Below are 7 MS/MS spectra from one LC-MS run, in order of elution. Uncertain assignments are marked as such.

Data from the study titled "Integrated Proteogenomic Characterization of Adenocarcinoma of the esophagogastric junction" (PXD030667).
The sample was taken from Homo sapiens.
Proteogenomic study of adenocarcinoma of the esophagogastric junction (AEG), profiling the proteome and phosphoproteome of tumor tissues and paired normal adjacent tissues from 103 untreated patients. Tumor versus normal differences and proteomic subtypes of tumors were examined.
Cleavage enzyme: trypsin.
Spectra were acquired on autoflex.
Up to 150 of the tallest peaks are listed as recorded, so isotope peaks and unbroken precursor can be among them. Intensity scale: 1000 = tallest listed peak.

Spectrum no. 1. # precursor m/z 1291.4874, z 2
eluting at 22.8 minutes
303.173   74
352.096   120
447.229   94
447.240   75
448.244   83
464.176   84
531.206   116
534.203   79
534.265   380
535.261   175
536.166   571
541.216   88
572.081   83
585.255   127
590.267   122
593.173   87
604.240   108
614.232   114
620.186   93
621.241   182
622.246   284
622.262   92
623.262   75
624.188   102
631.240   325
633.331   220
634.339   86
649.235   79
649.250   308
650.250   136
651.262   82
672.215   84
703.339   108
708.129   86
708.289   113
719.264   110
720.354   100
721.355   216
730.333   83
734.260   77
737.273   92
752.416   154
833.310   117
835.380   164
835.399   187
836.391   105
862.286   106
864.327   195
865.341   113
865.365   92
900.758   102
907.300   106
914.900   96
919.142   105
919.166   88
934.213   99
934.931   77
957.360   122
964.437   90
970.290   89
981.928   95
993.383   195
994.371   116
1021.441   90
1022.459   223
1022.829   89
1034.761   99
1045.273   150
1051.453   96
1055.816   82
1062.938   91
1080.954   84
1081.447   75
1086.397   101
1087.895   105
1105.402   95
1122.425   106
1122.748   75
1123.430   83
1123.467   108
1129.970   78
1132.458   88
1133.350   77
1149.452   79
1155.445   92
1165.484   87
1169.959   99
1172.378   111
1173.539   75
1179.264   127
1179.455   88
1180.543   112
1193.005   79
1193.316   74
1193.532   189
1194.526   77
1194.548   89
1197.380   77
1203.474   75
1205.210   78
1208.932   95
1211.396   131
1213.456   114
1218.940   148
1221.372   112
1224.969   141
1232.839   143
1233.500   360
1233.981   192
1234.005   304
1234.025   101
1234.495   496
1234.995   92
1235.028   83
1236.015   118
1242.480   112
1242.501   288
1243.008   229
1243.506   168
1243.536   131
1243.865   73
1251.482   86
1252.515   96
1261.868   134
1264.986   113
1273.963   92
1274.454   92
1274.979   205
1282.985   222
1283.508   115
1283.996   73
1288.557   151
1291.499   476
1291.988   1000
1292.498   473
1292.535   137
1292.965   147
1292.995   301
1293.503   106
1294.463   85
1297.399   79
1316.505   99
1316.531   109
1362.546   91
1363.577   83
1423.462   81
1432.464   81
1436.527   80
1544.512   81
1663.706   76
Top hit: GTM[+15.9949]DDISQEEGSS[+79.9663]QGEDSVSGSQR, 0.85; alternatively GTM[+15.9949]DDISQEEGS[+79.9663]SQGEDSVSGSQR, 0.10
Same sequence; the site is what is uncertain.
Modifications: oxidation on M3 and phosphorylation on S13
Calculated monoisotopic mass: 2580.9759 Da
Precursor mass error: -6.1 ppm
Explained intensity: 26%
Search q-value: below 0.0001
Measured neutral mass: 2580.960 Da
Ions assigned, taking the likeliest candidate: 303.173 = y2 +QR | 447.229 = y4 +GS | 534.265 = y5 +S | 633.331 = y6 +V | 720.354 = y7 +S | 835.399 = y8 +D | 964.437 = y9 +E | 1021.441 = y10 +G | 1316.505 = y12 +S[+79.9663]Q | 536.166 = b5 | 649.250 = b6 +I | 864.327 = b8 +SQ | 993.383 = b9 +E | 1122.425 = b10 +E | 1179.455 = b11 +G | 703.339 = y7-NH3 | 1203.474 = y22-H2O 2+ | 585.255 = b6-CH4SO | 631.240 = b6-H2O | 1105.402 = b10-NH3 | 1544.512 = b14-NH3 | 1242.501 = precursor-H3PO4 2+ | 1282.985 = precursor-NH3 2+ | 1291.499 = precursor 2+ | 634.339 = y6 13C | 650.250 = b6 13C | 1123.430 = b10 13C | 1243.008 = precursor-H3PO4 2+ 13C | 1243.506 = precursor-H3PO4 2+ 13C2

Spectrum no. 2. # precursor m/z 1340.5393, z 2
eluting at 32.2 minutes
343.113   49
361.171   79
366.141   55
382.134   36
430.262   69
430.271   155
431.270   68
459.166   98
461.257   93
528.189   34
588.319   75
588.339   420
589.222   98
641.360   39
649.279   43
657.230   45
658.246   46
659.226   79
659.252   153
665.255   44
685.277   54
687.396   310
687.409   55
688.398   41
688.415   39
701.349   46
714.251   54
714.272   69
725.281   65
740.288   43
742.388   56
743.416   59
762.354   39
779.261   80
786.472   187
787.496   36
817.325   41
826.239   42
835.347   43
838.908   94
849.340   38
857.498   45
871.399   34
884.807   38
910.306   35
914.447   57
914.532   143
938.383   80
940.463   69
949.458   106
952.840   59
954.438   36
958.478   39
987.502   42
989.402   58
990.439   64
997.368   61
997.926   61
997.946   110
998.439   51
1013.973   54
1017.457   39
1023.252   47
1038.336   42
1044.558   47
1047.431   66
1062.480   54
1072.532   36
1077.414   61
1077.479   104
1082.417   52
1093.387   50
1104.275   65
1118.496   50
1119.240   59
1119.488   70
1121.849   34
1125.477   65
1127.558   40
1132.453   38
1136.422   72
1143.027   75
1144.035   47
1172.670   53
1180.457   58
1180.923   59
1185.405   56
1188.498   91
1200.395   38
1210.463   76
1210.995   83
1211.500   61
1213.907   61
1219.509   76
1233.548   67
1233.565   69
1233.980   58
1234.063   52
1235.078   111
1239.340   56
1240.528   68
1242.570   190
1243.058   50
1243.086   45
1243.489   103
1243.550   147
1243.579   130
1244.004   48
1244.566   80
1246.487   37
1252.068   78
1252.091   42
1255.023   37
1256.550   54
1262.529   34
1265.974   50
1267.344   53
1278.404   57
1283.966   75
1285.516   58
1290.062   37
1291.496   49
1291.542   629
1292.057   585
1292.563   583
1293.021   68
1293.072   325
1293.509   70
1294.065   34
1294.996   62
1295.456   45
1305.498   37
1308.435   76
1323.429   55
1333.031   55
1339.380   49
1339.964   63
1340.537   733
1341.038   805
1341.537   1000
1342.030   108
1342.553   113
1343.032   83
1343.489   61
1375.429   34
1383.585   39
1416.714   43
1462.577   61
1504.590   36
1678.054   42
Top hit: AEEEEAS[+79.9663]T[+79.9663]EEEDKEGAVVSAPSVK, 0.99
Modifications: phosphorylation on S7 and phosphorylation on T8
Calculated monoisotopic mass: 2679.0725 Da
Precursor mass error: -3.2 ppm
Explained intensity: 34%
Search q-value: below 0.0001
Measured neutral mass: 2679.064 Da
Ions assigned: 430.262 = y4 | 588.339 = y6 +SA | 687.409 = y7 +V | 786.472 = y8 +V | 857.498 = y9 +A | 914.532 = y10 +G | 1240.528 = y22 2+ | 459.166 = b4 | 659.252 = b6 +EA | 826.239 = b7 +S[+79.9663] | 997.946 = y19-H3PO4 2+ | 1062.480 = y20-H3PO4 2+ | 1038.336 = b9-H3PO4 | 1291.542 = precursor-H3PO4 2+ | 1340.537 = precursor 2+ | 688.415 = y7 13C | 998.439 = y19-H3PO4 2+ 13C | 1341.038 = precursor 2+ 13C | 1341.537 = precursor 2+ 13C2 | 1342.030 = precursor 2+ 13C3

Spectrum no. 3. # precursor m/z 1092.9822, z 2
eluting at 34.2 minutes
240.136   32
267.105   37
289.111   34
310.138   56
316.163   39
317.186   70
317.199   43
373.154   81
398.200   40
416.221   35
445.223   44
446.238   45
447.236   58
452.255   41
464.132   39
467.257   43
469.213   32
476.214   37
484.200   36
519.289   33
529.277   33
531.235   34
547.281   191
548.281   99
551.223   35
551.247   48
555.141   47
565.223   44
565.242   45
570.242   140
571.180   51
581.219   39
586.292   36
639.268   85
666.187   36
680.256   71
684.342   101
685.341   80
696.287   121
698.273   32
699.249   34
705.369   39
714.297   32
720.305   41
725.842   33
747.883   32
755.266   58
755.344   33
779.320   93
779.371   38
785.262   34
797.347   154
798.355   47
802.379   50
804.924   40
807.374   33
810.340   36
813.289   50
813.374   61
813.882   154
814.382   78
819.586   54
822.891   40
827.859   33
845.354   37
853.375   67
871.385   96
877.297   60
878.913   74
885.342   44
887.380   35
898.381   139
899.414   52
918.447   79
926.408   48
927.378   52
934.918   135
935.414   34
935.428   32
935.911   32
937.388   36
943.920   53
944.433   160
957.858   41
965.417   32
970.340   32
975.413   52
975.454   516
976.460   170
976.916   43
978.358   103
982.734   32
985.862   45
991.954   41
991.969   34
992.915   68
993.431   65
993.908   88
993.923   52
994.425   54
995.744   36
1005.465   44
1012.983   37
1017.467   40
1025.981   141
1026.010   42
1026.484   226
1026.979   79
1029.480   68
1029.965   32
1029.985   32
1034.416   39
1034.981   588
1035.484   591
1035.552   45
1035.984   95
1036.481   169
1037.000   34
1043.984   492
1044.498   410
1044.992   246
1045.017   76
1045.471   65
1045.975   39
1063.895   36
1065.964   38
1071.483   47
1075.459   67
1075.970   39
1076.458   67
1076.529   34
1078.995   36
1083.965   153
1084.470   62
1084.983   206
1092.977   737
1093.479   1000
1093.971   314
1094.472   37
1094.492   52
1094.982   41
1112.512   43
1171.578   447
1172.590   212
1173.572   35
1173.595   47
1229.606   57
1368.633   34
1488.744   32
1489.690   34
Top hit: SLGGESSGGTT[+79.9663]PVGSFHTEAAR, 0.40; alternatively SLGGESS[+79.9663]GGTTPVGSFHTEAAR, 0.20; alternatively SLGGES[+79.9663]SGGTTPVGSFHTEAAR, 0.20; alternatively S[+79.9663]LGGESSGGTTPVGSFHTEAAR, 0.05
Same sequence; the site is what is uncertain.
Measured neutral mass: 2183.950 Da
Ions assigned, taking the likeliest candidate: 317.199 = y3 +AAR | 446.238 = y4 +E | 547.281 = y5 +T | 684.342 = y6 +H | 918.447 = y8 +SF | 975.454 = y9 +G | 1171.578 = y11 +PV | 586.292 = y11 2+ | 827.859 = y16 2+ | 871.385 = y17 2+ +S | 992.915 = y20 2+ +GGE | 531.235 = b6 | 529.277 = y5-H2O | 927.378 = y18-NH3 2+ | 943.920 = y20-H3PO4 2+ | 240.136 = b3-H2O | 714.297 = b9-H2O | 1112.512 = b13-H3PO4 | 1043.984 = precursor-H3PO4 2+ | 1083.965 = precursor-H2O 2+ | 1092.977 = precursor 2+ | 289.111 = int SSGG | 548.281 = y5 13C | 685.341 = y6 13C | 976.460 = y9 13C | 1084.470 = precursor-H2O 2+ 13C | 1093.479 = precursor 2+ 13C | 1093.971 = precursor 2+ 13C2 | 1094.472 = precursor 2+ 13C3 | 1172.590 = y11 13C | 1173.595 = y11 13C2

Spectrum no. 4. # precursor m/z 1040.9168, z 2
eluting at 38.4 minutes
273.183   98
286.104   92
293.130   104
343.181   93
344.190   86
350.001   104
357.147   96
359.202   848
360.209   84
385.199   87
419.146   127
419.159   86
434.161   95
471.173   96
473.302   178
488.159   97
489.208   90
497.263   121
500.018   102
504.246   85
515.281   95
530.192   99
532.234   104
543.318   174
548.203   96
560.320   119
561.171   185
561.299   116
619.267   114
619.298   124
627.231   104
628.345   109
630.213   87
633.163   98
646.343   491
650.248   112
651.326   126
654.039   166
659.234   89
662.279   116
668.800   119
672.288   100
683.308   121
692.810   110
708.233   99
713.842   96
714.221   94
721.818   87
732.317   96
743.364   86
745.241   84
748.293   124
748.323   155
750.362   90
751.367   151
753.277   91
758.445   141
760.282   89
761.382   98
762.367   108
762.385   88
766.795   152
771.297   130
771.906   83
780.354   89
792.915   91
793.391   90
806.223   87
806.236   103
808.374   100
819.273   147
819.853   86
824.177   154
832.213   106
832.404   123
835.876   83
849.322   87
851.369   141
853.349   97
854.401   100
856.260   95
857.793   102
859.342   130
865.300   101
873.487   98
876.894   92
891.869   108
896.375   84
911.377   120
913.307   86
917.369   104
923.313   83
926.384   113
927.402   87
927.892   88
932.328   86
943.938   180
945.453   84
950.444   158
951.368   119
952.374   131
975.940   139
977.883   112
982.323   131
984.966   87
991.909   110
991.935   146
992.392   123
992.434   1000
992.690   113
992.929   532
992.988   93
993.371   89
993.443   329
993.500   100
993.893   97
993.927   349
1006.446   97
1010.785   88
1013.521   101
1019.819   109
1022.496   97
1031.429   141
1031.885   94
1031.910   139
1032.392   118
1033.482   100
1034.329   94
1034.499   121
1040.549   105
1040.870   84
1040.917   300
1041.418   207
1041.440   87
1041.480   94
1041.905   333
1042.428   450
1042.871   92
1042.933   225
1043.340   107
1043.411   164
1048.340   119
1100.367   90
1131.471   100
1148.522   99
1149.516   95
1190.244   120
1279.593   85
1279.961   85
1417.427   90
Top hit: LSFS[+79.9663]DSESDNSADSSLPSR, 0.35; alternatively LSFSDSES[+79.9663]DNSADSSLPSR, 0.30; alternatively LSFSDS[+79.9663]ESDNSADSSLPSR, 0.25; alternatively LS[+79.9663]FSDSESDNSADSSLPSR, 0.05
Same sequence; the site is what is uncertain.
Measured neutral mass: 2079.819 Da
Ions assigned, taking the likeliest candidate: 359.202 = y3 +PSR | 646.343 = y6 +SSL | 761.382 = y7 +D | 832.404 = y8 +A | 1033.482 = y10 +NS | 1148.522 = y11 +D | 630.213 = b5 | 1048.340 = b9 | 628.345 = y6-H2O | 743.364 = y7-H2O | 1131.471 = y11-NH3 | 891.869 = y17-H3PO4 2+ | 932.328 = y17-NH3 2+ | 532.234 = b5-H3PO4 | 619.267 = b6-H3PO4 | 748.323 = b7-H3PO4 | 991.935 = precursor-H3PO4 2+ | 1031.910 = precursor-H2O 2+ | 1040.917 = precursor 2+ | 360.209 = y3 13C | 762.385 = y7 13C | 1041.418 = precursor 2+ 13C | 1149.516 = y11 13C

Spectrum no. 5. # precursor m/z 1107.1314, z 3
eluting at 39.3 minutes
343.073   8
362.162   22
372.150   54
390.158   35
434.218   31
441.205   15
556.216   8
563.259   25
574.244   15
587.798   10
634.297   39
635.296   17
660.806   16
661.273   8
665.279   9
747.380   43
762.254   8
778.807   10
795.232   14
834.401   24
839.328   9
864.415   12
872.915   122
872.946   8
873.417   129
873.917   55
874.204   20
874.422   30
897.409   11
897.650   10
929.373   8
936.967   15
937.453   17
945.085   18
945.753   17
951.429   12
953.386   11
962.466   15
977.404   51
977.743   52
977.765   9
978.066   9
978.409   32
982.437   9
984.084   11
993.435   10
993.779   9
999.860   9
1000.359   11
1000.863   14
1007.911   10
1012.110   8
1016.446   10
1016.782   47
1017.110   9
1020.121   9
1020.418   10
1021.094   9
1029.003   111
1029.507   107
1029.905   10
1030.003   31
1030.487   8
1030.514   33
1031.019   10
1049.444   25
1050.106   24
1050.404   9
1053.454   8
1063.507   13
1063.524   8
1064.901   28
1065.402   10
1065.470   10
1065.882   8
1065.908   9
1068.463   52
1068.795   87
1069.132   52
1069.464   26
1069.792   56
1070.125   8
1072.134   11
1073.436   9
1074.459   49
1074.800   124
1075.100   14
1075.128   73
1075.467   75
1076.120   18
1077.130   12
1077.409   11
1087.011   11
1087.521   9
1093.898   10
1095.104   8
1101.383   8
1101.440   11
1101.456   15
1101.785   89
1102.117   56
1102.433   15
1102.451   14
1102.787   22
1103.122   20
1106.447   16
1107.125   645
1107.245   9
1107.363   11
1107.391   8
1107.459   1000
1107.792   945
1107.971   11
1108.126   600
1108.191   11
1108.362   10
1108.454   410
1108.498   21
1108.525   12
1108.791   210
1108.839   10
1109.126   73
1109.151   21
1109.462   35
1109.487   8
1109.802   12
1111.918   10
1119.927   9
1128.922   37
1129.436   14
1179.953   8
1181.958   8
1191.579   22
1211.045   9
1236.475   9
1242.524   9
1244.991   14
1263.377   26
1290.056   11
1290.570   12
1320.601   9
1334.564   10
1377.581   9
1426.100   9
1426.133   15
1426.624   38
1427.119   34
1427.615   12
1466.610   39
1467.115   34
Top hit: SSSQPSSC[+57.0215]C[+57.0215]S[+79.9663]DPSKPGGNVEGATQSLAEQMR, 0.50; alternatively SSSQPSS[+79.9663]C[+57.0215]C[+57.0215]SDPSKPGGNVEGATQSLAEQMR, 0.40
Same sequence; the site is what is uncertain.
Measured neutral mass: 3318.372 Da
Ions assigned, taking the likeliest candidate: 434.218 = y3 +QMR | 563.259 = y4 +E | 634.297 = y5 +A | 747.380 = y6 +L | 834.401 = y7 +S | 962.466 = y8 +Q | 1063.524 = y9 +T | 1191.579 = y11 +GA | 1320.601 = y12 +E | 660.806 = y12 2+ | 872.915 = y17 2+ | 936.967 = y18 2+ +K | 1029.003 = y20 2+ +PS | 390.158 = b4 | 574.244 = b6 +PS | 661.273 = b7 +S | 1263.377 = b11 | 1064.901 = b20 2+ | 1128.922 = b22 2+ +GA | 864.415 = y17-NH3 2+ | 372.150 = b4-H2O | 1119.927 = b22-H2O 2+ | 1074.459 = precursor-H3PO4 3+ | 1101.456 = precursor-NH3 3+ | 1107.125 = precursor 3+ | 635.296 = y5 13C | 873.417 = y17 2+ 13C | 873.917 = y17 2+ 13C2 | 874.422 = y17 2+ 13C3 | 1029.507 = y20 2+ 13C | 1030.003 = y20 2+ 13C2 | 1065.402 = b20 2+ 13C | 1065.908 = b20 2+ 13C2 | 1074.800 = precursor-H3PO4 3+ 13C | 1075.128 = precursor-H3PO4 3+ 13C2 | 1075.467 = precursor-H3PO4 3+ 13C3

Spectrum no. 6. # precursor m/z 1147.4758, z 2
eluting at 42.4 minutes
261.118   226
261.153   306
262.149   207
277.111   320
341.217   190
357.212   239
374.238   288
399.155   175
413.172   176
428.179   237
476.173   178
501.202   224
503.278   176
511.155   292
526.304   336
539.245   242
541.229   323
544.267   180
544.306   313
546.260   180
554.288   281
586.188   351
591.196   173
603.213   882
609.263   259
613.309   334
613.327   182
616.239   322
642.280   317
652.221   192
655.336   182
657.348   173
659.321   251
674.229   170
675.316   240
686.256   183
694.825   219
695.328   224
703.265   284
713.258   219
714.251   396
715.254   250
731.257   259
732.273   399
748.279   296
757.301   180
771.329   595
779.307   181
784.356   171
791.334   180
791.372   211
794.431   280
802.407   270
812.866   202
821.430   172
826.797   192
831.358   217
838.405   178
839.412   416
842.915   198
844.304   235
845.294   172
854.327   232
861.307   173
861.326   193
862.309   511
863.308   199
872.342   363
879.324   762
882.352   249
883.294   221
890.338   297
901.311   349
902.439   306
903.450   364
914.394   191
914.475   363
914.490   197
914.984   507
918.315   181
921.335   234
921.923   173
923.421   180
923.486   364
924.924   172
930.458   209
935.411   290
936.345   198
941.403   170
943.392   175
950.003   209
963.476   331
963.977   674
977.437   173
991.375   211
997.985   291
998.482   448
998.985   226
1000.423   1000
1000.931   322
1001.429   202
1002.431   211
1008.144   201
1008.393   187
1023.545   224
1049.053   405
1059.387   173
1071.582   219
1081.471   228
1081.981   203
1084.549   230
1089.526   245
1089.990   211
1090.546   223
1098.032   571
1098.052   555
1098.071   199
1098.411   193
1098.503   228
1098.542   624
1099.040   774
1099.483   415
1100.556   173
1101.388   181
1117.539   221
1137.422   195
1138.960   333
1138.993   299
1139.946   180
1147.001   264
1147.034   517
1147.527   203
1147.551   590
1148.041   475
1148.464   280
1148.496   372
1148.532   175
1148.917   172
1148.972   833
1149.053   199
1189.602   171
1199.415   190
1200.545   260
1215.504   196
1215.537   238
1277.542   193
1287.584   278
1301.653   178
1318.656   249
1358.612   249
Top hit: EFGANDNMGASSITQETS[+79.9663]LGGK, 0.90; alternatively EFGANDNMGASSITQET[+79.9663]SLGGK, 0.10
Same sequence; the site is what is uncertain.
Modifications: phosphorylation on S18
Calculated monoisotopic mass: 2292.9570 Da
Precursor mass error: -8.7 ppm
Explained intensity: 22%
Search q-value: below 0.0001
Measured neutral mass: 2292.937 Da
Ions assigned, taking the likeliest candidate: 261.153 = y3 +GGK | 374.238 = y4 +L | 541.229 = y5 +S[+79.9663] | 642.280 = y6 +T | 771.329 = y7 +E | 1000.423 = y9 +TQ | 1200.545 = y11 +SI | 1287.584 = y12 +S | 1358.612 = y13 +A | 748.279 = b7 | 879.324 = b8 +M | 936.345 = b9 +G | 357.212 = y4-NH3 | 544.306 = y6-H3PO4 | 882.352 = y8-NH3 | 902.439 = y9-H3PO4 | 1189.602 = y12-H3PO4 | 659.321 = y14-H3PO4 2+ | 501.202 = b5-H2O | 616.239 = b6-H2O | 731.257 = b7-NH3 | 861.326 = b8-H2O | 862.309 = b8-NH3 | 1098.503 = precursor-H3PO4 2+ | 1138.960 = precursor-NH3 2+ | 863.308 = b8-NH3 13C | 1001.429 = y9 13C | 1002.431 = y9 13C2

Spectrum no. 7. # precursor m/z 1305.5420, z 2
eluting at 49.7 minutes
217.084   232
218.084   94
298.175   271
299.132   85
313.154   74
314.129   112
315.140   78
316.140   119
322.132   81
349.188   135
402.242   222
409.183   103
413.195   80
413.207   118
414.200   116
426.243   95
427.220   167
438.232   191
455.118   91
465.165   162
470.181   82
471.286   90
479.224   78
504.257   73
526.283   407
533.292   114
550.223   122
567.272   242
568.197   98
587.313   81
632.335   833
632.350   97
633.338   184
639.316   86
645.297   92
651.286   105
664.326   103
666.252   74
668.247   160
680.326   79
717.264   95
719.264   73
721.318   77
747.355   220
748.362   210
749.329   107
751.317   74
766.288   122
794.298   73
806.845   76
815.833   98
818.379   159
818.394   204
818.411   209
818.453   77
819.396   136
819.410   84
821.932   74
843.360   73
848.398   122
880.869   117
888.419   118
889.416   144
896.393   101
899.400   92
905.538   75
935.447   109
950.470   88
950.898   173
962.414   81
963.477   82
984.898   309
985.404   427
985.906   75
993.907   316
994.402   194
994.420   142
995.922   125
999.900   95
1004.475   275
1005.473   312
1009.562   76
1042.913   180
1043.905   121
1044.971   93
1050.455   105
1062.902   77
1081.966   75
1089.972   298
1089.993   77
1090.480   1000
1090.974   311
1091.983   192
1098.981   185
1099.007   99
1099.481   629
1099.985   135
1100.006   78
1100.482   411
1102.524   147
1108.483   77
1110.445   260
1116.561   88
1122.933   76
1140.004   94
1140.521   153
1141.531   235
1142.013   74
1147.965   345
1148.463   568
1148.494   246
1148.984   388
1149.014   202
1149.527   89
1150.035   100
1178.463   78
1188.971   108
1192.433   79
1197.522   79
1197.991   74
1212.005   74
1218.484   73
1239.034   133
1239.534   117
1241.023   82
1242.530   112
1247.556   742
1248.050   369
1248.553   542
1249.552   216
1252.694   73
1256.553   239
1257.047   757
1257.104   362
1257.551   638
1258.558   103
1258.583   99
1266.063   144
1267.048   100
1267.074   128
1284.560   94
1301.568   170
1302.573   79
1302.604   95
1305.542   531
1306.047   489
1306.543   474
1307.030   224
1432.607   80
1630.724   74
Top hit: TDVPLSS[+79.9663]AEEAEC[+57.0215]HWADTELNR, 0.60; alternatively TDVPLS[+79.9663]SAEEAEC[+57.0215]HWADTELNR, 0.35
Same sequence; the site is what is uncertain.
Measured neutral mass: 2609.069 Da
Ions assigned, taking the likeliest candidate: 402.242 = y3 +LNR | 632.335 = y5 +TE | 747.355 = y6 +D | 818.394 = y7 +A | 1004.475 = y8 +W | 1141.531 = y9 +H | 1301.568 = y10 +C[+57.0215] | 751.317 = y12 2+ +AE | 815.833 = y13 2+ +E | 1042.913 = y17 2+ | 1147.965 = y19 2+ +PL | 1197.522 = y20 2+ +V | 217.084 = b2 +TD | 413.207 = b4 +VP | 526.283 = b5 +L | 1218.484 = b21 2+ | 1284.560 = y10-NH3 | 806.845 = y13-H2O 2+ | 993.907 = y17-H3PO4 2+ | 1050.455 = y18-H3PO4 2+ | 1098.981 = y19-H3PO4 2+ | 1148.494 = y20-H3PO4 2+ | 1188.971 = y20-NH3 2+ | 1256.553 = precursor-H3PO4 2+ | 1305.542 = precursor 2+ | 298.175 = int PLS | 455.118 = int SS[+79.9663]AE | 633.338 = y5 13C | 748.362 = y6 13C | 819.396 = y7 13C | 994.402 = y17-H3PO4 2+ 13C | 1005.473 = y8 13C | 1148.463 = y19 2+ 13C | 1302.573 = y10 13C | 1306.047 = precursor 2+ 13C | 1306.543 = precursor 2+ 13C2